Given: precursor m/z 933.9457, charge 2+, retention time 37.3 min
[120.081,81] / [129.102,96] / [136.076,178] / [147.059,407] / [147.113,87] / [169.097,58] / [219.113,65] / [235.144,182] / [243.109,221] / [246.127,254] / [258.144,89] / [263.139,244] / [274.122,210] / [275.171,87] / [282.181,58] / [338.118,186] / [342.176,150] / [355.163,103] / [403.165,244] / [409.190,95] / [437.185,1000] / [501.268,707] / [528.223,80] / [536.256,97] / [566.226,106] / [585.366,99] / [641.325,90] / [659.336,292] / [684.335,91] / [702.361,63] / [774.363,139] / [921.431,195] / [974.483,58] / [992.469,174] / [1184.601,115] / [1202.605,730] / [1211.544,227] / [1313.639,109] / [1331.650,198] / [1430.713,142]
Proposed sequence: [Carbamyl]-VYMVEPLAFDGTPEQK
Reliability: toss-up
Neutral mass: 1865.877 Da
Annotated peaks:
120.081 F immonium
129.102 y1-H2O
136.076 Y immonium
147.113 y1
219.113 internal AF
258.144 y2-NH3
275.171 y2
282.181 internal PLA
355.163 internal PEQ
409.190 a3
437.185 b3
501.268 y4
536.256 b4
641.325 y6-H2O
659.336 y6
774.363 y7
921.431 y8
992.469 y9
1184.601 y11-H2O
1202.605 y11
1313.639 y12-H2O
1331.650 y12
1430.713 y13

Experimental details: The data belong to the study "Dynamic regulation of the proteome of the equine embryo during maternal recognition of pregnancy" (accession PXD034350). The sample was prepared from Equus caballus. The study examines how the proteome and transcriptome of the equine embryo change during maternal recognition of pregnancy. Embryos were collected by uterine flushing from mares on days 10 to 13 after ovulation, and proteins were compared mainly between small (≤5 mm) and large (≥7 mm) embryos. Recorded for this sample: material: embryo (conceptus). The protein sample was treated with trypsin for digestion. Acquisition details: instrument Q Exactive HF, fragmentation HCD.